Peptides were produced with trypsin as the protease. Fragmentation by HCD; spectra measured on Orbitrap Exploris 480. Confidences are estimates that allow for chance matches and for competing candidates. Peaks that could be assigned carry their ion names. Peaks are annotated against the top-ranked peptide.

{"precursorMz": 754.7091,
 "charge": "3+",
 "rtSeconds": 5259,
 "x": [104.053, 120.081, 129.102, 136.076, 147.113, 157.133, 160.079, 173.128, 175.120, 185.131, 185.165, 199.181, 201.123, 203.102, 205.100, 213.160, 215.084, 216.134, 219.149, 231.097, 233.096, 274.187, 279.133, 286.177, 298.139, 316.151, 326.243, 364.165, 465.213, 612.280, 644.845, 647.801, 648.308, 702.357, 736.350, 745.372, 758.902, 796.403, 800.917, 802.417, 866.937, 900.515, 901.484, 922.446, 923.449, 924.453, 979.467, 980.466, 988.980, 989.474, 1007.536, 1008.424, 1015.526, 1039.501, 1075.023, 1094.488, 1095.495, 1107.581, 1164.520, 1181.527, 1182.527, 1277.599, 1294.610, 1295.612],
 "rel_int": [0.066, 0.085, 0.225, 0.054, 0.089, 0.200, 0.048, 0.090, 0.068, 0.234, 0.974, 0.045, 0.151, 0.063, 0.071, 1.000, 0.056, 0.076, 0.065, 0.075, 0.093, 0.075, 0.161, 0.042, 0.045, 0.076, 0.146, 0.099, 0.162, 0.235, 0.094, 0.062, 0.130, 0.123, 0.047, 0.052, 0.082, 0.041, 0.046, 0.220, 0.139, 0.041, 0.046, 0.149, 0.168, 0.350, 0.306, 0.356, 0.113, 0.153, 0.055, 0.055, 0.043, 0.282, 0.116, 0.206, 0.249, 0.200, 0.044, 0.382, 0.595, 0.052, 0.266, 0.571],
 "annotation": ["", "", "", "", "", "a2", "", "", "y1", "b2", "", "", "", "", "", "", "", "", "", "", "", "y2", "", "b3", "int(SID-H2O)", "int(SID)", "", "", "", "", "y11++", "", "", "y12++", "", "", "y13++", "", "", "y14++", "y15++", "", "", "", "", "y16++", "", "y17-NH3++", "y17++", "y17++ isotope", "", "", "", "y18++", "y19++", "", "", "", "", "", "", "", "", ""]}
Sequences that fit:
1. LATEDESIDTTDEIGRLEVR (0.99)
Calculated mass: 2261.1023 Da; Intensity explained: 26%; Bond coverage: 11 of 19; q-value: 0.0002; Precursor neutral mass: 2261.105 Da; Stretches of unproven order: T10-E18
Probably mixed in: VILSDGPNVFTGC[Carbamidomethyl]K (2+), giving 147.113 = y1, 213.160 = b2, 326.243 = b3, 364.165 = y3, 465.213 = y4, 612.280 = y5, 922.446 = y8, 979.467 = y9, 1094.488 = y10, 1181.527 = y11, 1294.610 = y12